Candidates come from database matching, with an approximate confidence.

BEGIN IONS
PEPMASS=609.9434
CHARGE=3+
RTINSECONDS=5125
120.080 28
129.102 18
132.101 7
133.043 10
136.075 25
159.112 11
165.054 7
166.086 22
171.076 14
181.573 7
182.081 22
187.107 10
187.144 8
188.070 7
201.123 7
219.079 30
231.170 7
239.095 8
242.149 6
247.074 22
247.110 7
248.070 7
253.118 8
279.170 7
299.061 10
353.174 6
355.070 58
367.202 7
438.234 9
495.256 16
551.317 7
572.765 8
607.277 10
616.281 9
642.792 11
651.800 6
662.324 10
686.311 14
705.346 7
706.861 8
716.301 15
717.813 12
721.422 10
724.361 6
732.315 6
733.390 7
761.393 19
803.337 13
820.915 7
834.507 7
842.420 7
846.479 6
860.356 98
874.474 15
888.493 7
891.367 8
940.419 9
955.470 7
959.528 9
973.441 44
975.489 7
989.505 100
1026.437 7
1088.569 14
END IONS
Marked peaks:
m/z 182.081: y1 +Y
m/z 253.118: y2 +A
m/z 572.765: b10(2+)
m/z 616.281: b11(2+) +S
m/z 651.800: b12(2+) +A
m/z 607.277: b11-H2O(2+)
m/z 642.792: b12-H2O(2+)
m/z 133.043: C(cam) immonium
m/z 136.075: Y immonium
Likeliest peptide: NPHIHLMGDESAC[+57.0215]IAY (fairly high)
Chemical formula: C78H118N22O25S2 | Calculated monoisotopic mass: 1826.8080 Da | Share of listed intensity explained: 12% | Bond coverage: 5 of 15 | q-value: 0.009 | Protein: Calcium/calmodulin-dependent protein kinase type II subunit alpha (CAMK2A, Q9UQM7) | Protein's organism: Homo sapiens | Stretches of unproven order: N1-E10, C13-I14

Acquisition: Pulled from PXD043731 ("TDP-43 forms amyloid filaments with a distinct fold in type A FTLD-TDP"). The sample material stems from Homo sapiens. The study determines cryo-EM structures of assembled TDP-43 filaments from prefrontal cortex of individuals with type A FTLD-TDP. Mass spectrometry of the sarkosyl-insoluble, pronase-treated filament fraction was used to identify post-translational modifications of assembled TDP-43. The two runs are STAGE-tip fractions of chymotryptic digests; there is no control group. Proteins were cut into peptides with chymotrypsin. Mass spectrometer: Orbitrap Eclipse. Fragmentation method: HCD.